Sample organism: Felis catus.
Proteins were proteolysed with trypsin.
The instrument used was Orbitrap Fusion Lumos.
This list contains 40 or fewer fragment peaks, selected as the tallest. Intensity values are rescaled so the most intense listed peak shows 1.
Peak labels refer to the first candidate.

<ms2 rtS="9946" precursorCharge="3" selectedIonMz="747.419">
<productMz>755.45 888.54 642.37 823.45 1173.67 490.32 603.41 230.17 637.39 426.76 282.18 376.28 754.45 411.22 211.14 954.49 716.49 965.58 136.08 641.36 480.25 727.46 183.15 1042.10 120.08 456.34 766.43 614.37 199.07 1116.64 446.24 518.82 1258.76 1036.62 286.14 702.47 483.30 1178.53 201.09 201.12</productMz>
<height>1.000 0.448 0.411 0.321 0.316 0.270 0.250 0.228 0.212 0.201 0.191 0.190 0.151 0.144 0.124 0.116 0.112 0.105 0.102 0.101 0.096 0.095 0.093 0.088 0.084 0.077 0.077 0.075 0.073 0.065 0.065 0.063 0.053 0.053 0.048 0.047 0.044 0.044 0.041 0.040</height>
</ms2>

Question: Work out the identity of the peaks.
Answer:
mz,ion
376.28,y(1) +K[TMT6plex]
637.39,y(3) +FN
766.43,y(4) +E
823.45,y(5) +G
954.49,y(6) +M
490.32,b(2) +[TMT6plex]-FL
603.41,b(3) +I
716.49,b(4) +L
888.54,b(6) +GD
1116.64,b(8) +ID
1173.67,b(9) +G
286.14,int LGD
120.08,imm. F
230.17,tag ion

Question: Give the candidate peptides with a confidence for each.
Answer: [TMT6plex]-FLILGDIDGLMGEFNK[TMT6plex] (confidence 99%)

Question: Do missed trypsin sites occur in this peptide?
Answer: Zero.

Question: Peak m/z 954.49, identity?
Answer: m/z: 954.49 | Ion: y(6) | Description: the last 6 residues (MGEFNK), charge 1+